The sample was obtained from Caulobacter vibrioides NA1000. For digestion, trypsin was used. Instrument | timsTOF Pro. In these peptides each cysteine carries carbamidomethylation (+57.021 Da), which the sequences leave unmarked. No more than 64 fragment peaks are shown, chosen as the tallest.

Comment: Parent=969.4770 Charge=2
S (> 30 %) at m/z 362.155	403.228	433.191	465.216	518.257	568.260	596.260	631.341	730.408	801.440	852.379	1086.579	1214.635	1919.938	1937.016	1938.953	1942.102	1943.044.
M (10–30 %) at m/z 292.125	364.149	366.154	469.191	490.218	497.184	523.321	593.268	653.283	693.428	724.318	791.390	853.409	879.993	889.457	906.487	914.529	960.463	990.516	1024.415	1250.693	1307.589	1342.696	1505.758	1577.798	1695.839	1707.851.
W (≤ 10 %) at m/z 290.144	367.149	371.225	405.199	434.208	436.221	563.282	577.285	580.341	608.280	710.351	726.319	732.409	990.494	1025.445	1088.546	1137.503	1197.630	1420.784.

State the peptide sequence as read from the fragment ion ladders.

The precursor is at m/z 969.4770, its charge is 2+, and its neutral mass is 1936.939 Da.

Reading the y ions from the C-terminus, with water plus a proton (19.018) as the start:
y2 290.144: +271.126 = perhaps D + R (order unknown)
y3 403.228: +113.084 = L/I
y4 518.257: +115.029 = D
y5 631.341: +113.084 = L/I
y6 730.408: +99.067 = V
y7 801.440: +71.032 = A
y8 914.529: +113.089 = L/I
y10 1086.579: +172.050 = perhaps D + G (order unknown)
y11 1214.635: +128.056 = Q
y 1342.696: +128.061 = perhaps Q, or A + G (order unknown)
y 1505.758: +163.062 = Y
y 1707.851: +202.093 = perhaps A + M, or T + T (order unknown)
Last y -> MH+ (whole peptide): 230.10 = perhaps E + T, or M + V (order unknown)

b ladder as read from the N-terminus, with a proton (1.007) as the base:
b 362.155: +361.148 = an unread stretch
b 433.191: +71.036 = A
b 596.260: +163.069 = Y
b 653.283: +57.023 = G
b 724.318: +71.035 = A
b 852.379: +128.061 = Q
b 1024.415: +172.036 = perhaps D + G (order unknown)
b 1137.503: +113.088 = L/I

The complement of y 1707.851 lies 131.05 from b 362.155: M

Reading, N- to C-terminus: <230.10>MAYGAQ<172.036>LAVLDL<271.126> (unresolved stretches are given as masses). Mass does not tell L from I, so L stands for either.

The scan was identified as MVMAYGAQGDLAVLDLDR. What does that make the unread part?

MV accounts for the 230.10 gap (calc. 230.109).
GD accounts for the 172.036 gap (calc. 172.048).
DR accounts for the 271.126 gap (calc. 271.128).
Total: 1936.939 Da calculated, 1936.939 Da from the precursor.

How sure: almost certain, 99%
Peak assignments: 290.144 y2, 403.228 y3, 518.257 y4, 631.341 y5, 730.408 y6, 801.440 y7, 914.529 y8, 1086.579 y10, 1214.635 y11, 1342.696 y13, 1505.758 y14, 1707.851 y16, 362.155 b3, 433.191 b4, 596.260 b5, 653.283 b6, 724.318 b7, 852.379 b8, 1024.415 b10, 1137.503 b11, 1307.589 b13, 1197.630 y11-NH3, 405.199 a4, 568.260 a5, 960.463 parent-H2O++, 465.216 int. VMAY